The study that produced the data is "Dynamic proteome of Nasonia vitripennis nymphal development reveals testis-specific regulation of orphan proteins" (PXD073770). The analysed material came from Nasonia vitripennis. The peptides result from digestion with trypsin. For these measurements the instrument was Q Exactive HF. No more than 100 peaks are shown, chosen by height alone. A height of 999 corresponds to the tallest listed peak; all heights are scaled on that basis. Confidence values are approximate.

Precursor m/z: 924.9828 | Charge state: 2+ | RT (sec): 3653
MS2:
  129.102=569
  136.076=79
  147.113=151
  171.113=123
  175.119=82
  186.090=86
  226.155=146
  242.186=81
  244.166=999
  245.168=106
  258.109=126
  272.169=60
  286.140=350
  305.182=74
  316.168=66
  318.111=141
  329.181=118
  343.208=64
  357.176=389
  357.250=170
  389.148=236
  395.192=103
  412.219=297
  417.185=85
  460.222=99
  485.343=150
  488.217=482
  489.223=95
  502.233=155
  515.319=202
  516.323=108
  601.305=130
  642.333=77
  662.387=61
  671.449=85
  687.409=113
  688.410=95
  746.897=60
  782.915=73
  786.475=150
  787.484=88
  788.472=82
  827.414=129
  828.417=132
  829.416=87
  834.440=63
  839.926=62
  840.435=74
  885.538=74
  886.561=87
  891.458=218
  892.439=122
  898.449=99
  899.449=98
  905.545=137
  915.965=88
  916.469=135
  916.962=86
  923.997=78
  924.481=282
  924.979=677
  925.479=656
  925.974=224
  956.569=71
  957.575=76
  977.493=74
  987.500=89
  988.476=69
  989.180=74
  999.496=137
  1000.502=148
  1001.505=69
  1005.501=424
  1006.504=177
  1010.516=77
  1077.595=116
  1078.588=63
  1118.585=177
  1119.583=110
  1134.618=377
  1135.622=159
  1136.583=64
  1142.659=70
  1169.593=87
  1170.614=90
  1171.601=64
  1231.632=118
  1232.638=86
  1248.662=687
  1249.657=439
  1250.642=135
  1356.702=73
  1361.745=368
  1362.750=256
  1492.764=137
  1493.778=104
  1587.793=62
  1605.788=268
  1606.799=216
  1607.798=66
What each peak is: y(1) +K (147.113); y(2) +P (244.166); y(3) +I (357.250); y(4) +K (485.343); y(6) +SV (671.449); y(8) +SF (905.545); y(10) +GD (1077.595); y(11) +G (1134.618); y(12) +N (1248.662); y(13) +I (1361.745); y(14) +M (1492.764); y(14) 2+ (746.897); y(16) 2+ +DA (839.926); b(2) +VA (171.113); b(3) +D (286.140); b(4) +A (357.176); b(5) +M (488.217); b(6) +I (601.305); b(16) (1605.788); y(1)-H2O (129.102); y(2)-H2O (226.155); y(12)-NH3 (1231.632); b(16)-H2O (1587.793); a(4) (329.181); a(5) (460.222); precursor-H2O 2+ (915.965); precursor-NH3 2+ (916.469); precursor 2+ (924.979); internal KI (242.186); internal ADA (258.109); internal AMI (316.168); internal DAM (318.111); internal ADAM (389.148); y(2) isotope (245.168); b(5) isotope (489.223); y(16) 2+ isotope (840.435); precursor 2+ isotope (925.479); precursor 2+ 2nd isotope (925.974); y(11) isotope (1135.622); y(12)-NH3 isotope (1232.638); y(12) isotope (1249.657); y(13) isotope (1362.750); y(14) isotope (1493.778); b(16) isotope (1606.799); b(16) 2nd isotope (1607.798)
Likeliest peptide: VADAMINGGDSFSVKIPK
Estimated probability: 99%
PTMs: none
Molecular formula: C81H133N21O26S
Calculated mass: 1847.9451 Da
Explained intensity: 63%
Source protein: Apolipophorins (100120378, A0A7M7G5E8)
Species: Nasonia vitripennis
Measured neutral mass: 1847.951 Da
Probable co-eluting peptide: ANLKPTDVSEVIM[Oxidation]GQGLTAGQGQNPAR/3 at m/z 923.47, with y(1) (175.119); y(3) (343.208); y(6) (642.333); y(8) (827.414); y(9) (898.449); y(10) (999.496)